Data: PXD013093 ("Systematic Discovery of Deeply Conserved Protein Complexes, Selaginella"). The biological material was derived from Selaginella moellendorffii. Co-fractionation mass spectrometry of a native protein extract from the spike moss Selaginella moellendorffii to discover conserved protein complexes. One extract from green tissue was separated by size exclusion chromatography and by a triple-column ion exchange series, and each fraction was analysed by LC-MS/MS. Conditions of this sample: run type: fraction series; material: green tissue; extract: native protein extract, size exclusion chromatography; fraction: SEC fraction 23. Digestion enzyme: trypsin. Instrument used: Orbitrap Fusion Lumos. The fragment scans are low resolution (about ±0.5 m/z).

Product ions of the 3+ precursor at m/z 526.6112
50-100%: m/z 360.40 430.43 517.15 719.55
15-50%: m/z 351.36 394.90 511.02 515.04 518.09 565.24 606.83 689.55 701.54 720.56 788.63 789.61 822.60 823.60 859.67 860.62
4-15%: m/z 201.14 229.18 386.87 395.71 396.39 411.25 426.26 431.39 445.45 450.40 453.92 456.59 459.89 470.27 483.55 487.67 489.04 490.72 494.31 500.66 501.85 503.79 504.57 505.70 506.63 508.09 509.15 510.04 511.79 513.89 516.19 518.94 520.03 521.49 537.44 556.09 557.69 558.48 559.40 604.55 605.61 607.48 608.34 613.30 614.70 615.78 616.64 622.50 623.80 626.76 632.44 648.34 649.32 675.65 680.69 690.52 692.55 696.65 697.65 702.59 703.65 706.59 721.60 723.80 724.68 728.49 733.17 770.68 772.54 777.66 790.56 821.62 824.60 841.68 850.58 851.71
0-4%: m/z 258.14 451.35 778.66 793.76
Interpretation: ISM(ox)PIMVAPTAFQR, leaning; or ISMPIM(ox)VAPTAFQR, doubtful
The fragments leave the site open.
Protein: (S)-2-hydroxy-acid oxidase (SELMODRAFT_266585, D8QNN2) | Location: 73-86 | Precursor neutral mass: 1576.812 Da
Peak identities, assuming the first: 360.40 [y6 2+], 394.90 [b7 2+], 430.43 [b8 2+], 445.45 [b4 or y8 2+], 450.40 [y3], 451.35 [y3 13C], 511.02 [y9 2+], 521.49 [y4], 556.09 [b11-H2O 2+], 558.48 [b5], 559.40 [b5 13C], 565.24 [b11 2+], 622.50 [y5], 689.55 [b6 or y12 2+], 701.54 [y6-H2O], 719.55 [y6], 720.56 [y6 13C], 788.63 [b7], 789.61 [b7 13C], 859.67 [b8], 860.62 [b8 13C]